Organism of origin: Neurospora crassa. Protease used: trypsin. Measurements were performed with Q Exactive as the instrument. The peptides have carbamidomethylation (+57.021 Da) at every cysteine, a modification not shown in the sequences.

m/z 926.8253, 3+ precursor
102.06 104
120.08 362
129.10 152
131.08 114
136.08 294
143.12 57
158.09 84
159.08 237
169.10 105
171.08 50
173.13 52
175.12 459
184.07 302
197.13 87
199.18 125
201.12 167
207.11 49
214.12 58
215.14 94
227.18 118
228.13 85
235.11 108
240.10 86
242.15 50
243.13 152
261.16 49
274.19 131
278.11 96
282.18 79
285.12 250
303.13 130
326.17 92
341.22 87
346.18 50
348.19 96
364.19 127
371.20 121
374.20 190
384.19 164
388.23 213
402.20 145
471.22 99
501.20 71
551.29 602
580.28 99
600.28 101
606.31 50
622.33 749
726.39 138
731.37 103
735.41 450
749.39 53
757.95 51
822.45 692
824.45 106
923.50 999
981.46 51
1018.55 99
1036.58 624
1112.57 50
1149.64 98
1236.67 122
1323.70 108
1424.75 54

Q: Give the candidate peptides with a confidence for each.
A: SASGVSFLSYLLETSSLLTSLAYNVR
Posterior probability: 0.99

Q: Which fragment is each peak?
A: 923.50 (y8), 622.33 (y5), 822.45 (y7), 1036.58 (y9), 551.29 (y4), 175.12 (y1), 735.41 (y6), 120.08 (immonium F), 136.08 (immonium Y), 285.12 (b4-H2O), 159.08 (b2), 388.23 (y3), 374.20 (a5), 201.12 (int(LS)), 384.19 (b5-H2O), 243.13 (int(LE)), 402.20 (b5), 274.19 (y2), 303.13 (b4), 364.19 (int(LSY)), 199.18 (int(LL-CO)), 371.20 (y3-NH3), 227.18 (int(LL)), 131.08 (a2), 235.11 (int(SF)), 102.06 (immonium E), 731.37 (b8-H2O), 471.22 (b6-H2O), 278.11 (int(YN)), 348.19 (int(SFL)), 215.14 (int(LT)), 197.13 (int(LT-H2O)), 158.09 (y1-NH3), 214.12 (int(NV)), 749.39 (b8), 173.13 (int(LS-CO)), 981.46 (b10-H2O), 1112.57 (b11), 346.18 (int(LSY-H2O)), 207.11 (int(SF-CO)), 261.16 (int(FL))

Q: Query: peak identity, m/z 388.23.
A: Assignment for m/z 388.23: y3, i.e. the last 3 residues (NVR), charge 1+.

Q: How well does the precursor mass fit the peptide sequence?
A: Calculated m/z: 926.8235; error: +1.9 ppm.